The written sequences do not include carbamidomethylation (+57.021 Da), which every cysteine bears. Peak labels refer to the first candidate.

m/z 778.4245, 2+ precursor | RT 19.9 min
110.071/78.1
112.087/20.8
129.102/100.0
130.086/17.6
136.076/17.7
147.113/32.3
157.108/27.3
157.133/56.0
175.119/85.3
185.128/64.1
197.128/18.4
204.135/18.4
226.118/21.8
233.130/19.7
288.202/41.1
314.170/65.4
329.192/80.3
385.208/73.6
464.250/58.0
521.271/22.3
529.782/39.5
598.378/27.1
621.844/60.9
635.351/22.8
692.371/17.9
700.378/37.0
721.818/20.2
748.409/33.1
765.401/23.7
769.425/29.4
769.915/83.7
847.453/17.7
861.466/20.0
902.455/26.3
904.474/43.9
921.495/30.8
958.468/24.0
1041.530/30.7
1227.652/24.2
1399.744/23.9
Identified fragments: y1 (175.119), y3 (329.192), y5 (598.378), y8 (921.495), y9++ (529.782), y11++ (621.844), b2 (185.128), b3 (314.170), b4 (385.208), b6 (635.351), b7 (692.371), b9 (958.468), b11 (1227.652), y1-H2O (157.108), y7-NH3 (847.453), y8-NH3 (904.474), y9-NH3 (1041.530), y9-NH3++ (521.271), a2 (157.133), prec-H2O++ (769.425), prec-NH3++ (769.915), immonium H (110.071), immonium R-NH3 (112.087)
Best hit: AIEALHGHELRPGR
Assignment confidence: 0.99
Other contenders: n/a
PTMs: none | Formula: C67H110N24O19 | Precursor mass error: -2.2 ppm | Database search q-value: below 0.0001 | Species: Homo sapiens

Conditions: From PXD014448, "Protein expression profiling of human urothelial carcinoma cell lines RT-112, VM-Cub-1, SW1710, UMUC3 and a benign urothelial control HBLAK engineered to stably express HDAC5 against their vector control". The specimen is from Homo sapiens. Sample details: strain: UM-UC-3; material: cultured cells; genotype: HDAC5 overexpression (lentiviral); health: urothelial carcinoma; medium: DMEM GlutaMAX with 10% fetal calf serum. Enzyme used for proteolysis: trypsin. Instrument used: Q Exactive. Fragmentation used: HCD.